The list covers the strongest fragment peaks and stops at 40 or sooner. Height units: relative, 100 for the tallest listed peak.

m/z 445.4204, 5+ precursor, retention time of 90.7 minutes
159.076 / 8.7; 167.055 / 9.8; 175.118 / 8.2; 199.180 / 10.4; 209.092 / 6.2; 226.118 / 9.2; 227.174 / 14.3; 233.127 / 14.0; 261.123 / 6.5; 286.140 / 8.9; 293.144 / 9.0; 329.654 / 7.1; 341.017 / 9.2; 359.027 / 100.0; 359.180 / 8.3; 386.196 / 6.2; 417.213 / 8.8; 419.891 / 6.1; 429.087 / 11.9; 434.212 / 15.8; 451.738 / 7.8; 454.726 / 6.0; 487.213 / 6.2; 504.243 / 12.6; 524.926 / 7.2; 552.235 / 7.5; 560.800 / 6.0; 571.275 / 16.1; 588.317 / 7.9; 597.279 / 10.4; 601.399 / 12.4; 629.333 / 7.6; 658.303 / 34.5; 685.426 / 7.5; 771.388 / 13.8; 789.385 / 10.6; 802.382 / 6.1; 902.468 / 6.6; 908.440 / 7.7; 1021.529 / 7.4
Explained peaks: 175.118 y1, 434.212 y3, 571.275 y4, 286.140 y4++, 658.303 y5, 329.654 y5++, 771.388 y6, 386.196 y6++, 908.440 y7, 454.726 y7++, 1021.529 y8, 560.800 y9++, 629.333 y10++, 419.891 y10+++, 524.926 y13+++, 504.243 b4, 552.235 b9++, 359.180 y2-H2O, 226.118 b2-H2O, 487.213 b4-NH3, 233.127 internal PY-CO, 261.123 internal PY
Candidates, best first: {"DKPYFDAEHVIHISHGW[Oxidation]R": "75%", "another sequence or form": "25%"}
Neutral mass: 2222.066 Da

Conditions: The specimen is from Saccharomyces cerevisiae. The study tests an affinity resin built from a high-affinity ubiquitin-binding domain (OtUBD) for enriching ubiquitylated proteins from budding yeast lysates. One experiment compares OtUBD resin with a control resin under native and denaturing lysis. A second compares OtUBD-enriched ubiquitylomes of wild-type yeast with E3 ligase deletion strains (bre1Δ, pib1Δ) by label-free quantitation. Conditions of this sample: material: whole cell lysate, affinity pulldown eluate; medium: YPD; time: mid-exponential phase. Enzyme: trypsin. Recorded on Q Exactive.